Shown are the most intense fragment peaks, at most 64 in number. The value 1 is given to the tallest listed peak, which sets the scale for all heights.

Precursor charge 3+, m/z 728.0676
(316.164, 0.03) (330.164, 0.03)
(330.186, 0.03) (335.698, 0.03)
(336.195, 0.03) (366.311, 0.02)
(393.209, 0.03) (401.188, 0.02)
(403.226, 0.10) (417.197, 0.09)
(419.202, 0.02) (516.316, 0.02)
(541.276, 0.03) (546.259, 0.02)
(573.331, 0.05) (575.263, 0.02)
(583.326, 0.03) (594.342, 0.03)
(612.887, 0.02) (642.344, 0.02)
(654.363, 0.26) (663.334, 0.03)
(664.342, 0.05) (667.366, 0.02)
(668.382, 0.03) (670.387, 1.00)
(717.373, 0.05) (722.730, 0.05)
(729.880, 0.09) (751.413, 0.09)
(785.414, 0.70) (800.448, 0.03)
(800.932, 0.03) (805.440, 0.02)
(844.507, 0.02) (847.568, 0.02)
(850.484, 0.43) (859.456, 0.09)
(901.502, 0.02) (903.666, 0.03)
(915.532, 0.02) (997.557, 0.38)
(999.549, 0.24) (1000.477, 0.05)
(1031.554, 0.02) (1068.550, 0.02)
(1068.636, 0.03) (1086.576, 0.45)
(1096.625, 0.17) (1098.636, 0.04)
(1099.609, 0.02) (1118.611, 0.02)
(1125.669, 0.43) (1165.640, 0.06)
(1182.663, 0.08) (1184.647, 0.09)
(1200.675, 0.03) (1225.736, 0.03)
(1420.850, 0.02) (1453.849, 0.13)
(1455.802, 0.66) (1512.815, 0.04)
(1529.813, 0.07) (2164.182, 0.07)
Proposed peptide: APLVC[Carbamidomethyl]LPVFVSK[hydroxyisobutyryl]DPGLDLR, 90%
PTMs: carbamidomethylation on C5 and hydroxyisobutyrylation on K12
Elemental formula: C100H164N24O28S
Error: -2.7 ppm
Explained intensity: 62%
Cleavages seen: 12 of 18
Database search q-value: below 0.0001
Precursor neutral mass: 2181.181 Da
Order taken from the database: A1-C5, D17-R19
Fragment matches: 330.164: int(K[hydroxyisobutyryl]D), 335.698: y6++, 393.209: y7++, 403.226: y3, 417.197: int(SK[hydroxyisobutyryl]D), 516.316: y4, 541.276: b5, 573.331: y5, 583.326: int(PLVC[Carbamidomethyl]L), 654.363: b6, 670.387: y6, 751.413: b7, 785.414: y7, 805.440: b14++, 850.484: b8, 997.557: b9, 999.549: y8, 1068.550: y9-H2O, 1086.576: y9, 1096.625: b10, 1165.640: b11-H2O, 1512.815: b13

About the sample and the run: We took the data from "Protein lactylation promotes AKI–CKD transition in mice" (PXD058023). Sample origin: Mus musculus. Experimental condition: material: kidney. Protease used: trypsin. Instrument | timsTOF Pro. Fragment m/z values are singly charged equivalents where a charge could be assigned, and as recorded otherwise.